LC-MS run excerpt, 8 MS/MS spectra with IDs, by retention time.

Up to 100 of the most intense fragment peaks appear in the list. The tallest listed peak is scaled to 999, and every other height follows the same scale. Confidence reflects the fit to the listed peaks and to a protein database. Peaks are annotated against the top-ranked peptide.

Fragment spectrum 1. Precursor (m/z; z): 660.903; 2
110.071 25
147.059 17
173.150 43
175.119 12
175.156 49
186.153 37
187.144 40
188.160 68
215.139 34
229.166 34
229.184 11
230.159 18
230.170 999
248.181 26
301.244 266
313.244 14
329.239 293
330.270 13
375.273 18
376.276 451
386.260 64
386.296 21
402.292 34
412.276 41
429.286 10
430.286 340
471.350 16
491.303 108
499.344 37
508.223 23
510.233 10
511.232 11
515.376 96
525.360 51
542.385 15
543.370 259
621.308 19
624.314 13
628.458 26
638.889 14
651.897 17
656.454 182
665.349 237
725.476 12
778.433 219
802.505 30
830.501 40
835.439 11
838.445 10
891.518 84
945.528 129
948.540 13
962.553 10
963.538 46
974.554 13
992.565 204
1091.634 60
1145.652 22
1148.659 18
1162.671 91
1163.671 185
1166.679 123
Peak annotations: y1 376.276, y2 491.303, y3 665.349, y4 778.433, y5 891.518, y6 992.565, b1 329.239, b2 430.286, b3 543.370, b4 656.454, b5 830.501, b6 945.528, y6-H2O 974.554, b2-H2O 412.276, b3-H2O 525.360, a1 301.244, a2 402.292, a3 515.376, a4 628.458, a5 802.505, parent-H2O++ 651.897, int(TI-CO) 187.144, int(TI) 215.139, cleaved tag 230.170
Best candidate: [+229.1629]-VTILC[+71.0371]DK[+229.1629] (good)
Measured neutral mass: 1319.791 Da

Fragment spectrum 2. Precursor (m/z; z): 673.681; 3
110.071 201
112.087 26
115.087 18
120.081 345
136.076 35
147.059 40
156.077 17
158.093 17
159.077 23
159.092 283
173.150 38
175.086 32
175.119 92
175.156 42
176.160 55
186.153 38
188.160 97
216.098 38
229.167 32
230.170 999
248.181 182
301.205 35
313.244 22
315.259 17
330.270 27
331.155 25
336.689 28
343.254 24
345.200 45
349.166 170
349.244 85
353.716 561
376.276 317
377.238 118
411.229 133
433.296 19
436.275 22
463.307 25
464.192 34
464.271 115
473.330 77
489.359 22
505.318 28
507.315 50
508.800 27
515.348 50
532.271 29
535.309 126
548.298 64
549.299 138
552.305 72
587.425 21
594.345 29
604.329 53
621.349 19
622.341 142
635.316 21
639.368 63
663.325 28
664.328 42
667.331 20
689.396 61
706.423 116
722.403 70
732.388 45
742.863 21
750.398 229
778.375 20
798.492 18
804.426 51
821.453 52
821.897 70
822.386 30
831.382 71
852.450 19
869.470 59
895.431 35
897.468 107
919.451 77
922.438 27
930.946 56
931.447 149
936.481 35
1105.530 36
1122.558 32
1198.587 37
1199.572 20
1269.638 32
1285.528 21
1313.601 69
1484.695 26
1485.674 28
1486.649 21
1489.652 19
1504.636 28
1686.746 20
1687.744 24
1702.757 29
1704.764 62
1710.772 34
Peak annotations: y1 376.276, y3 706.423, y3++ 353.716, y4 821.453, y4++ 411.229, y5 936.481, y6 1122.558, y7 1269.638, y7++ 635.316, y9++ 742.863, y10++ 778.375, y11++ 821.897, b1 377.238, b2 464.271, b3 535.309, b4 622.341, b5 750.398, b6 897.468, b9 1313.601, y2-NH3 515.348, y3-NH3 689.396, y3-NH3++ 345.200, y4-NH3 804.426, y5-NH3 919.451, y6-NH3 1105.530, b4-H2O 604.329, b5-H2O 732.388, a1 349.244, a2 436.275, a3 507.315, a4 594.345, a5 722.403, a6 869.470, int(SA) 159.077, int(SQ) 216.098, int(C[+71.0371]R) 331.155, Imm-R-NH3 112.087, Imm-F 120.081, Imm-W 159.092, cleaved tag 230.170
Best candidate: [+229.1629]-FSASQFWDDC[+71.0371]RK[+229.1629] (good)
Measured neutral mass: 2018.021 Da

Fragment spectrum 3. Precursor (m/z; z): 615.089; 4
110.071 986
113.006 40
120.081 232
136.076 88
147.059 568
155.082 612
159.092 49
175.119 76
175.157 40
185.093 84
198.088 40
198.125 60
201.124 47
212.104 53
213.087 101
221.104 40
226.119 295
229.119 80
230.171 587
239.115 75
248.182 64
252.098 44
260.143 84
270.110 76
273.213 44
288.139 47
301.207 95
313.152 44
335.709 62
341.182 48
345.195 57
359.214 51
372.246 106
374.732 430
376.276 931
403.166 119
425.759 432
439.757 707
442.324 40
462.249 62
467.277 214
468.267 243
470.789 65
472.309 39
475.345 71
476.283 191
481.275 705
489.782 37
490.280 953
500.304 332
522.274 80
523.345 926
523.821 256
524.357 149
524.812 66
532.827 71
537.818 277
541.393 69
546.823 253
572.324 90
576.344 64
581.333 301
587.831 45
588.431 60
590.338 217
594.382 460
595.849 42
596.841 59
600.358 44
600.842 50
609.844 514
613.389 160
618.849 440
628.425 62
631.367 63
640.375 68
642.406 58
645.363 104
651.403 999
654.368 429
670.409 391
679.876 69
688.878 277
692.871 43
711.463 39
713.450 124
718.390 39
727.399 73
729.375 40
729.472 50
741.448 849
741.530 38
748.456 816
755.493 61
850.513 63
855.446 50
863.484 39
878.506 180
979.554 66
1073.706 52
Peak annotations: y1 376.276, y2 523.345, y3 594.382, y4 651.403, y5 748.456, y5++ 374.732, y6 863.484, b1 301.207, b2 372.246, b3 500.304, b4 613.389, b5 670.409, b6 741.448, b7 878.506, b7++ 439.757, b8 979.554, b8++ 490.280, b9++ 546.823, b10++ 590.338, b11++ 618.849, b12++ 654.368, b15++ 855.446, b8-H2O++ 481.275, b9-H2O++ 537.818, b10-H2O++ 581.333, b11-H2O++ 609.844, b12-H2O++ 645.363, a1 273.213, a3 472.309, a6 713.450, a7 850.513, int(PG) 155.082, int(DP-CO) 185.093, int(LS) 201.124, int(DP) 213.087, int(HT-H2O) 221.104, int(PGA) 226.119, int(LD) 229.119, int(HT) 239.115, int(C[+71.0371]L-CO) 260.143, int(DPG) 270.110, int(C[+71.0371]L) 288.139, int(C[+71.0371]LD) 403.166, Imm-H 110.071, Imm-F 120.081, cleaved tag 230.171
Best candidate: [+229.1629]-AAQIGAHTLSGAC[+71.0371]LDPGAFK[+229.1629] (good)
Measured neutral mass: 2456.327 Da

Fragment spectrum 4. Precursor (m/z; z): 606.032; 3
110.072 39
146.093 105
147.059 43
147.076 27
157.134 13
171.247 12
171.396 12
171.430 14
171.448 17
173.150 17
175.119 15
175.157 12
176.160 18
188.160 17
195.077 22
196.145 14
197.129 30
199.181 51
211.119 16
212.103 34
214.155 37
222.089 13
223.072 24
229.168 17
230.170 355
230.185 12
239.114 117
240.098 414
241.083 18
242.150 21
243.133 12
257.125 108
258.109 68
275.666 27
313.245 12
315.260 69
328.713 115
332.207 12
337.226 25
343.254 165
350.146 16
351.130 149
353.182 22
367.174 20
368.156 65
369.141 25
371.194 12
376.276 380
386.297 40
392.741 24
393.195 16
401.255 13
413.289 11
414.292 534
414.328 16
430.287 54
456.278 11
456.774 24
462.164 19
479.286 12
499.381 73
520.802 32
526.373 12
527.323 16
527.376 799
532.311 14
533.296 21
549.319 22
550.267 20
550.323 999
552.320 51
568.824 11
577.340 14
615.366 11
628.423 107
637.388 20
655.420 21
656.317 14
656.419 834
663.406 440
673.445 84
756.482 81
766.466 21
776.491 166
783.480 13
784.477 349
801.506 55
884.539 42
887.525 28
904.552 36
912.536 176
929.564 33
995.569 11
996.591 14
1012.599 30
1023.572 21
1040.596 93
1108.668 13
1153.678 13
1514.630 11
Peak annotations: y1 376.276, y2 550.323, y2++ 275.666, y3 663.406, y3++ 332.207, y4 776.491, y5 904.552, b1 343.254, b2 414.292, b3 527.376, b4 656.419, b5 784.477, b6 912.536, b7 1040.596, b8 1153.678, y2-H2O 532.311, y2-NH3 533.296, y5-NH3 887.525, b5-H2O 766.466, b7-NH3 1023.572, a1 315.260, a2 386.297, a3 499.381, a4 628.423, a5 756.482, a6 884.539, a7 1012.599, int(QL-CO) 214.155, int(EQ-H2O) 240.098, int(QL) 242.150, int(LE) 243.133, int(QQ) 257.125, int(EQ) 258.109, int(LEQ-H2O) 353.182, int(LEQ) 371.194, cleaved tag 230.170
Best candidate: [+229.1629]-LALEQQQLIC[+71.0371]K[+229.1629] (good)
Measured neutral mass: 1815.074 Da

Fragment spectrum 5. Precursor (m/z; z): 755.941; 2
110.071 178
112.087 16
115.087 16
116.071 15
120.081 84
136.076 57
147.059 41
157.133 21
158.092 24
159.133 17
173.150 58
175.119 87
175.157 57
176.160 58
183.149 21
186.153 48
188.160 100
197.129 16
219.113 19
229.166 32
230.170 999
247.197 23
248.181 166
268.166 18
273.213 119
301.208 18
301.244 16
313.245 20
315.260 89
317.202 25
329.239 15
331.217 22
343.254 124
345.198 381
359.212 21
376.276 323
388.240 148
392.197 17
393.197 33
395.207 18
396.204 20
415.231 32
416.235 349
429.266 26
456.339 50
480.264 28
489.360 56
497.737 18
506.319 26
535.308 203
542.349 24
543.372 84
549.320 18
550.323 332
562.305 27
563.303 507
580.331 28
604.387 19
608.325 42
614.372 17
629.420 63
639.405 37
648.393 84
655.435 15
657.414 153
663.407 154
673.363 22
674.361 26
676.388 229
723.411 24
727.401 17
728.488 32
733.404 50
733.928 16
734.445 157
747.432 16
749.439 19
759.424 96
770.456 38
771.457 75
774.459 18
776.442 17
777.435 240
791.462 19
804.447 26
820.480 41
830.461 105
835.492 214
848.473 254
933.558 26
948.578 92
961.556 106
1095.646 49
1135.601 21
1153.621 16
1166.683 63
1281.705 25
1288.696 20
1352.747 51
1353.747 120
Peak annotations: y1 376.276, y2 550.323, y3 663.407, y4 734.445, y5 835.492, y6 948.578, y7 1095.646, y8 1166.683, b1 345.198, b2 416.235, b3 563.303, b4 676.388, b5 777.435, b6 848.473, b7 961.556, b8 1135.601, y4-NH3++ 359.212, b5-H2O 759.424, b6-H2O 830.461, a1 317.202, a2 388.240, a3 535.308, a4 648.393, a5 749.439, a6 820.480, a7 933.558, parent-NH3++ 747.432, int(AF) 219.113, Imm-F 120.081, cleaved tag 230.170
Best candidate: [+229.1629]-DAFITAIC[+71.0371]K[+229.1629] (good)
Measured neutral mass: 1509.867 Da

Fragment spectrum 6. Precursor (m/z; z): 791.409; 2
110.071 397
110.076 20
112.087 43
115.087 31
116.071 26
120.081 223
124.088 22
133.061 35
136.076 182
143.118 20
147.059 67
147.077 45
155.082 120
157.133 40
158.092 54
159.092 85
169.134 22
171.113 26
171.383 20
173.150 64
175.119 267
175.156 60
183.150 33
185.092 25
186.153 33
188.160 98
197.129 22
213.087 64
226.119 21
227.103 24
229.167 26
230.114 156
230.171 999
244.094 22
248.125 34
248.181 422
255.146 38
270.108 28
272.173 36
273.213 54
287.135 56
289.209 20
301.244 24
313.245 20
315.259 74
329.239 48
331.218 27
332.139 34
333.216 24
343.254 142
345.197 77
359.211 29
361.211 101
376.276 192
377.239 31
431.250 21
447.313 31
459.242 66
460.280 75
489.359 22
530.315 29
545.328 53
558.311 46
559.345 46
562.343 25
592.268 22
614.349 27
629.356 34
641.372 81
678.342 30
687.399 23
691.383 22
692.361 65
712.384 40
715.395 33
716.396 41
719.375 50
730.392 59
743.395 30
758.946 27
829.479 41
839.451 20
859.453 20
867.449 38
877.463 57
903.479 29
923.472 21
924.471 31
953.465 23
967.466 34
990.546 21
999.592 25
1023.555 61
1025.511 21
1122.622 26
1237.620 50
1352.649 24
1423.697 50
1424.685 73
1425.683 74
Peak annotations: y1 175.119, y4 592.268, y7 953.465, y10 1237.620, b1 345.197, b2 459.242, b3 558.311, b4 629.356, b5 730.392, b6 877.463, b7 990.546, y1-NH3 158.092, y2-NH3 332.139, b5-H2O 712.384, b6-H2O 859.453, a2 431.250, a3 530.315, Imm-R-NH3 112.087, Imm-F 120.081, Imm-W 159.092, cleaved tag 230.171
Best candidate: [+229.1629]-DNVATFIGWC[+71.0371]R (good)
Measured neutral mass: 1580.803 Da

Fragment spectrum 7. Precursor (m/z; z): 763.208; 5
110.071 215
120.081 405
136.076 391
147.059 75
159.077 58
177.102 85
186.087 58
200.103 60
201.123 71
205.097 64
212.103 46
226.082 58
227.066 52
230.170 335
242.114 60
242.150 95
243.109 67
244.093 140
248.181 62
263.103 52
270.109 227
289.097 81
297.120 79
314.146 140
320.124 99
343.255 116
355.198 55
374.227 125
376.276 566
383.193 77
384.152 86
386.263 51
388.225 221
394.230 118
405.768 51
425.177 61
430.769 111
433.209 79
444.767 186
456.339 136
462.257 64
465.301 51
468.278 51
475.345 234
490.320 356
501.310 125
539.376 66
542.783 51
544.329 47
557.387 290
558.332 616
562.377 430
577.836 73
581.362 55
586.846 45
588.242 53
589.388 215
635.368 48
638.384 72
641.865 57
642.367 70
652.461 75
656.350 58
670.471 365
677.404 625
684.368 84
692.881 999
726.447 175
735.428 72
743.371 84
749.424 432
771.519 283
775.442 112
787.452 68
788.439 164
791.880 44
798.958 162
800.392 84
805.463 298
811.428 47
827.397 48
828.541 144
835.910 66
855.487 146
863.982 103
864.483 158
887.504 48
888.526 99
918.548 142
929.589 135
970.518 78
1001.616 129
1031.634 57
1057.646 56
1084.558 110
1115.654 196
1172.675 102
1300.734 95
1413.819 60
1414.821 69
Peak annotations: y1 376.276, y2 490.320, y3 589.388, y4 726.447, y5 855.487, y6 970.518, y7 1084.558, y7++ 542.783, y9++ 656.350, y10++ 743.371, y11++ 800.392, y12++ 835.910, b2 468.278, b3 581.362, b4 638.384, b5 775.442, b5++ 388.225, b6 888.526, b6++ 444.767, b7 1001.616, b7++ 501.310, b8 1115.654, b8++ 558.332, b10++ 635.368, b11++ 692.881, b11+++ 462.257, b12++ 749.424, b13++ 798.958, y11-NH3++ 791.880, y12-NH3++ 827.397, b11-NH3++ 684.368, int(GF-CO) 177.102, int(AN) 186.087, int(GF) 205.097, int(NP) 212.103, int(FD) 263.103, int(PGD) 270.109, int(NC[+71.0371]) 289.097, int(GFD) 320.124, int(PGDL) 383.193, int(NPGD) 384.152, int(LGFD) 433.209, Imm-H 110.071, Imm-F 120.081, cleaved tag 230.170
Best candidate: [+229.1629]-THLGHLLNPGDLVLGFDLANC[+71.0371]NLNDEHVNK[+229.1629] (good)
Measured neutral mass: 3811.004 Da

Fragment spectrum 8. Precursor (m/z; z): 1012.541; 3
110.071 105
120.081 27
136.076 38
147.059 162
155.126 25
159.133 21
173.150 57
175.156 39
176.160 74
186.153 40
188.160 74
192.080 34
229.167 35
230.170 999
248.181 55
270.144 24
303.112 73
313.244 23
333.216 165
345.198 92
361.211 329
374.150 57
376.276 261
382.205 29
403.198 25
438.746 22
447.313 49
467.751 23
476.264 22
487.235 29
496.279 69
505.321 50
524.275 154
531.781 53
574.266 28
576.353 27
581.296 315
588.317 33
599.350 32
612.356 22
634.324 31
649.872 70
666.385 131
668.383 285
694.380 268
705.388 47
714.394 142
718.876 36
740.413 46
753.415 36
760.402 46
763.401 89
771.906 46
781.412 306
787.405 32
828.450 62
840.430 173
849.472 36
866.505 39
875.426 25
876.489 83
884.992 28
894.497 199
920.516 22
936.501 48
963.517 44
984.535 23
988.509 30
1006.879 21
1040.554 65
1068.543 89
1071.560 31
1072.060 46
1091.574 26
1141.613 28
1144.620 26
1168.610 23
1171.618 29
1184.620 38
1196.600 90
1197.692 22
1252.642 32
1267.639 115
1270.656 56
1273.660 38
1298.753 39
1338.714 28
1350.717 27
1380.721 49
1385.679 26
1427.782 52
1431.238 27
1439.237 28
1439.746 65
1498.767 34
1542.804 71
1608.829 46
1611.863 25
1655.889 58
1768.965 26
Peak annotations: y1 376.276, y2 505.321, y3 668.383, y5 840.430, y6 1197.692, y6++ 599.350, y7++ 649.872, y8 1427.782, y8++ 714.394, y9 1542.804, y9++ 771.906, y10 1655.889, y10++ 828.450, y11 1768.965, y11++ 884.992, y12++ 920.516, y13++ 984.535, y14++ 1071.560, y16++ 1171.618, b1 361.211, b2 524.275, b3 581.296, b4 694.380, b5 781.412, b6 894.497, b7 1068.543, b8 1196.600, b9 1267.639, b10 1380.721, b12 1608.829, b17++ 1184.620, y8-H2O++ 705.388, b5-H2O 763.401, b6-H2O 876.489, a1 333.216, a2 496.279, a4 666.385, a5 753.415, a6 866.505, a7 1040.554, a8 1168.610, int(C[+71.0371]Q) 303.112, int(C[+71.0371]QA) 374.150, int(LC[+71.0371]QA) 487.235, Imm-Y 136.076, cleaved tag 230.170, y14++ M+1 1072.060
Best candidate: [+229.1629]-MYGISLC[+71.0371]QAILDETK[+229.1629]GDYEK[+229.1629] (good)
Measured neutral mass: 3034.601 Da

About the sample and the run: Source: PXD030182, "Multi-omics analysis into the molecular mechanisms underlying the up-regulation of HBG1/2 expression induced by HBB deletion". The sample comes from Homo sapiens. Conditions of this sample: strain: HUDEP2; material: cells; mixed conditions: wild type and HBB knockout. Protease for the digest: trypsin. The spectra come from LTQ Orbitrap, and fragmentation was by HCD.